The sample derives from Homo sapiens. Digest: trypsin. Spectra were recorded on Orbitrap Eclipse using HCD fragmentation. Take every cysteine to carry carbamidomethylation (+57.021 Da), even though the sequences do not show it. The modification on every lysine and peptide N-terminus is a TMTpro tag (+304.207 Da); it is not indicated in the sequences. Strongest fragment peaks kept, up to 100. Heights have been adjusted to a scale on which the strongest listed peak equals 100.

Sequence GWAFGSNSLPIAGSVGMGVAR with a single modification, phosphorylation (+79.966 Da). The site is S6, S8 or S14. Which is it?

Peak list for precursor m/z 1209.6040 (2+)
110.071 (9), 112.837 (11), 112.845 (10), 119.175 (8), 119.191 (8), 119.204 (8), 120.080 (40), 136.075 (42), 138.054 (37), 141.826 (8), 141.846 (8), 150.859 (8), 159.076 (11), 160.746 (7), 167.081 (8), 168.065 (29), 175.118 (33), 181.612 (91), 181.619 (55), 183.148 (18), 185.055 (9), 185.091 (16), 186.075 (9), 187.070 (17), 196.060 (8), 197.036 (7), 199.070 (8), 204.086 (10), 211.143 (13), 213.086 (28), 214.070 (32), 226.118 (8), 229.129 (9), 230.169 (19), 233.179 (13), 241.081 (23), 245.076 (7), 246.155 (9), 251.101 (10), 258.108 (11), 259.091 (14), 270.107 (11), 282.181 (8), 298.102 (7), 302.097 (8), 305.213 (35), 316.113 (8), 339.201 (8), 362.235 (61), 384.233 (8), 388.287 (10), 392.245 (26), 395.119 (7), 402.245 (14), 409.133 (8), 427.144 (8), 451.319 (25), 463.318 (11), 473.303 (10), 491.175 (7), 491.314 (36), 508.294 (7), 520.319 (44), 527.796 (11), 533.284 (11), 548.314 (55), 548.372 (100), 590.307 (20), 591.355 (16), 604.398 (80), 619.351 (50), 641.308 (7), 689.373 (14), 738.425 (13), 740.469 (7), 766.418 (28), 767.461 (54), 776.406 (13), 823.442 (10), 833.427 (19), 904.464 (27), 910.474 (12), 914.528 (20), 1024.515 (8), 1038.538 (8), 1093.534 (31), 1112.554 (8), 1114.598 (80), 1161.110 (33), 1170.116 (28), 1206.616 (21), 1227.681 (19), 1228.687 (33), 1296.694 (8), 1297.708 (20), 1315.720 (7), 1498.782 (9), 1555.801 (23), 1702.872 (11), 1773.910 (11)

GWAFGSNS[Phospho]LPIAGSVGMGVAR, with S8 as the site. What is seen for b6 at 910.474 and b7 at 1024.515 fits S8 and does not fit S6. The evidence from y9 at 833.427, y10 at 904.464 and y12 at 1114.598 fits S8 and not S14.

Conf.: secure
Peak assignments: [(120.08, "F immonium"), (175.12, "y1"), (229.13, "y2-NH3"), (246.16, "y2"), (282.18, "int PIA"), (305.21, "cleaved tag"), (339.20, "int PIAG"), (362.24, "b1"), (384.23, "y4-H2O"), (402.25, "y4"), (520.32, "a2"), (533.28, "y5"), (548.31, "b2"), (590.31, "y6"), (591.36, "a3"), (619.35, "b3"), (689.37, "y7"), (738.43, "a4"), (766.42, "b4"), (776.41, "y8"), (823.44, "b5"), (833.43, "y9"), (904.46, "y10"), (910.47, "b6"), (1024.52, "b7"), (1093.53, "b8-H3PO4"), (1114.60, "y12"), (1206.62, "b9-H3PO4"), (1227.68, "y13"), (1296.69, "y14-H3PO4")]